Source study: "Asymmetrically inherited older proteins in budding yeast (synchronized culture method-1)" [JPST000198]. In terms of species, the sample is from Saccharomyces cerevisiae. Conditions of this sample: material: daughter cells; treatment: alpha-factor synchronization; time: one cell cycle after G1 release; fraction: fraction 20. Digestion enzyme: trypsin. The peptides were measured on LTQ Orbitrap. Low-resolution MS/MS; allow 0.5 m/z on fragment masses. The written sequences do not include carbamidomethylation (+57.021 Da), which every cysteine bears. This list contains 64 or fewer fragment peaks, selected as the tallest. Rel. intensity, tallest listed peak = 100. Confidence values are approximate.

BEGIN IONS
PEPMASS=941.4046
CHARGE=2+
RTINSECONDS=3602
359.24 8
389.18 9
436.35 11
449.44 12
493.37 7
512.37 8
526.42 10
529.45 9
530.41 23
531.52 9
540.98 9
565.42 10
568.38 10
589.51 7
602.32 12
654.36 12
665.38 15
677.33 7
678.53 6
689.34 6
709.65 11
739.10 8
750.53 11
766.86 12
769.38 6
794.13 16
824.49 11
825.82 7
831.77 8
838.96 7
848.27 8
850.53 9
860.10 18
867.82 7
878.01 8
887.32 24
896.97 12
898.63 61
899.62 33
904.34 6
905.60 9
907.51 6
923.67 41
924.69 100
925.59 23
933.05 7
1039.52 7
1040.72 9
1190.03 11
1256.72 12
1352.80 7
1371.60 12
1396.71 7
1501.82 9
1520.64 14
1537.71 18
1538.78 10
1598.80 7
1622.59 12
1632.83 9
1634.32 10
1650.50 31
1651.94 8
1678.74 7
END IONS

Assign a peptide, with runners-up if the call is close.
  STYCNGCSQFFNAIGR [0.99]

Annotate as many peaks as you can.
{"b4 or y5-18": 512.37, "y5": 530.41, "y5 isotope": 531.52, "b6-18": 665.38, "y7": 824.49, "y9": 1039.52, "y11": 1256.72, "y12-18": 1352.80, "b13-17": 1520.64, "b13": 1537.71, "b13 isotope": 1538.78, "b14-18": 1632.83}

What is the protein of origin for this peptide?
GPN-loop GTPase 2 (GPN2, Q08726), residues 16 to 31.

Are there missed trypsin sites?
No site was missed.

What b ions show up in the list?
b13.